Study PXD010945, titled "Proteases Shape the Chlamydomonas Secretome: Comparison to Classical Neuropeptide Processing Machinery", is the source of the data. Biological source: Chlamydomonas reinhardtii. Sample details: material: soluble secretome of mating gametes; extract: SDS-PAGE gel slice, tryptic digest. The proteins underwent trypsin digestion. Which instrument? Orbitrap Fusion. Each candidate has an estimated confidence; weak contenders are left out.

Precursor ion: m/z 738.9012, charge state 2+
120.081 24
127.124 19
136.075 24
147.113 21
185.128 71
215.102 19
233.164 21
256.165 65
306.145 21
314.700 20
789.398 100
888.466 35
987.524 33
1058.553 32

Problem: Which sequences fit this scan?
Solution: ALAYAVVPDTITDK (prob. 0.99)

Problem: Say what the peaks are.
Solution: y1 147.113, y7 789.398, y8 888.466, y9 987.524, b2 185.128, b3 256.165, int AYA 306.145, Imm-Y 136.075

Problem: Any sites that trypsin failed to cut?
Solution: It has none.

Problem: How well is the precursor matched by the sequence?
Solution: +0.5 ppm, based on a calculated m/z of 738.9009.

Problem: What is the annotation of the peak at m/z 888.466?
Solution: Assignment for m/z 888.466: y8, i.e. the last 8 residues (VPDTITDK), charge 1+.

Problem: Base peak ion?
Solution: The peak at m/z 789.398 is assigned to y7, which represents the last 7 residues (PDTITDK), charge 1+.